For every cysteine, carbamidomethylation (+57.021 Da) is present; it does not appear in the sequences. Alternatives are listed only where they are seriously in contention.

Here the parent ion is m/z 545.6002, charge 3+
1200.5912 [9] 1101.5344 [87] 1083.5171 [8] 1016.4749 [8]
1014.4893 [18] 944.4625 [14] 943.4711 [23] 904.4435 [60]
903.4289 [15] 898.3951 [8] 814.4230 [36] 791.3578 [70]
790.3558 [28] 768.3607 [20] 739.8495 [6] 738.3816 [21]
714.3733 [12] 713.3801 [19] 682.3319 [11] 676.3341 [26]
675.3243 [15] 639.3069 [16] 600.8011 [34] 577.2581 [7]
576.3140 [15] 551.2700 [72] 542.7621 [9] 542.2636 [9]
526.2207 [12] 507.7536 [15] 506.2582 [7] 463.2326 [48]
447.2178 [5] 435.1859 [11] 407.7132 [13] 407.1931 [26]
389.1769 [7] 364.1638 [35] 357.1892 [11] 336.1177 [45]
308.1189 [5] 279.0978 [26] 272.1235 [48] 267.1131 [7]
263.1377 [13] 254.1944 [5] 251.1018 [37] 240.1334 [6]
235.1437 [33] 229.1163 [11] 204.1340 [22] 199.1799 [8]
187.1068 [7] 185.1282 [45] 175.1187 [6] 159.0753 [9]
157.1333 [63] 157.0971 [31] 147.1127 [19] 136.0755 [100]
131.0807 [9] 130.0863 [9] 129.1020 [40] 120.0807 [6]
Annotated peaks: y1+ (147.1127), y2+ (204.1340), y3+ (364.1638), y4+ (463.2326), y5+ (576.3140), y6+ (713.3801), y6++ (357.1892), y7+ (814.4230), y7++ (407.7132), y8+ (943.4711), y9++ (507.7536), y10+ (1101.5344), y10++ (551.2700), y11+ (1200.5912), y11++ (600.8011), y12++ (682.3319), y13++ (739.8495), y14++ (768.3607), b2+ (157.0971), b3+ (272.1235), b4+ (435.1859), y1-NH3+ (130.0863), y2-NH3+ (187.1068), y10-H2O+ (1083.5171), y10-H2O++ (542.2636), y10-NH3++ (542.7621), a2+ (129.1020), a4+ (407.1931), int(SA-CO) (131.0807), int(SA) (159.0753), int(YV-CO) (235.1437), int(DY-CO) (251.1018), int(YV) (263.1377), int(DY) (279.0978), int(GDY) (336.1177), imm(Y) (136.0755)
Proposed peptide: VGDYVSAETHIVCGK (99%)
Chemical formula: C70H111N19O24S | Explained intensity: 65% | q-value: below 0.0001 | Protein's organism: Bacillus atrophaeus | Observed mass: 1633.779 Da

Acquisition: Source organism: Bacillus atrophaeus ATCC 9372. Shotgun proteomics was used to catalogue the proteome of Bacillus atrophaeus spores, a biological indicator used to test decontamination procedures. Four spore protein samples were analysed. Peptides were generated by digestion with trypsin. MS used: Q Exactive HF.